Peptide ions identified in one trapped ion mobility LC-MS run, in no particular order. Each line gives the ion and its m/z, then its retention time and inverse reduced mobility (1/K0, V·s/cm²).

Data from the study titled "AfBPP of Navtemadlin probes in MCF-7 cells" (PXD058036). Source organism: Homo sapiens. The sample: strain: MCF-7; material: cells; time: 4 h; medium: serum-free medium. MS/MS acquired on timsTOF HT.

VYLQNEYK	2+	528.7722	6.5	0.865
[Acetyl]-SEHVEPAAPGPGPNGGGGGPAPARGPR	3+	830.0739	6.2	0.905
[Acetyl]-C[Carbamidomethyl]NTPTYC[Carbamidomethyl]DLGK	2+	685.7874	8.7	0.958
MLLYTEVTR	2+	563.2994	20.4	0.879
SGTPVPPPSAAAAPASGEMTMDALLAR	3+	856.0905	16.7	1.092
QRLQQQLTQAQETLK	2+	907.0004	8.3	1.105
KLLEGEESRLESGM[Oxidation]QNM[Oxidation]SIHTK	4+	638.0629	7.3	0.900
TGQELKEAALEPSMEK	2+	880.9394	7.7	1.105
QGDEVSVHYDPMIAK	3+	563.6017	9.2	0.877
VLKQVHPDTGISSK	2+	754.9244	4.9	1.001
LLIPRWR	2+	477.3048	13.2	0.860
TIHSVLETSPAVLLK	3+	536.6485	14.9	0.852
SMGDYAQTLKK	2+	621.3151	6.6	0.938
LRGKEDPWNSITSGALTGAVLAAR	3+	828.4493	16.8	0.922
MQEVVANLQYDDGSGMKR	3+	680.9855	9.3	0.901